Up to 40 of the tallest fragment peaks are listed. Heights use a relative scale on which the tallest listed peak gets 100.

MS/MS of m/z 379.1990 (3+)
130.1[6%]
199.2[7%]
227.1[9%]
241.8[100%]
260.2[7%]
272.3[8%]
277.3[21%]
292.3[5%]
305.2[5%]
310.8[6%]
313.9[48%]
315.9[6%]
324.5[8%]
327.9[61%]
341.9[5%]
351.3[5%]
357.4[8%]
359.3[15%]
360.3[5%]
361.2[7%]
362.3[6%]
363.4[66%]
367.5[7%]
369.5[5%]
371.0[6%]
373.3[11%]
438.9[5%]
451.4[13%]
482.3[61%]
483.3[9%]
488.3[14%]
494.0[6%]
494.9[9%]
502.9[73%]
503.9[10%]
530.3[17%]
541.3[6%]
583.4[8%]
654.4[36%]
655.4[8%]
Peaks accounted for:
m/z 130.1: y1-NH3
m/z 272.3: b4-H2O²⁺
m/z 359.3: y3
m/z 360.3: y3 M+1
m/z 373.3: precursor-H2O³⁺
m/z 488.3: y4
m/z 502.9: y8²⁺
Best hit: MKDWSEVIK [99%]
PTMs: none; Formula: C51H82N12O15S; Theoretical neutral mass: 1134.5743 Da; Explained intensity: 18%; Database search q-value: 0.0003; Observed mass: 1134.575 Da; Order taken from the database: K2-S5, V7-K9

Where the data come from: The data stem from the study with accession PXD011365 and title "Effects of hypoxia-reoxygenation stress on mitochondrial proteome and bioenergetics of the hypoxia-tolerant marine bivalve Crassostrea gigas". Taxonomy: Magallana gigas. The sample: material: gill mitochondria; extract: phosphoprotein-enriched mitochondrial proteins. The digesting enzyme was trypsin. MS2 resolution: low (0.5 m/z tolerance).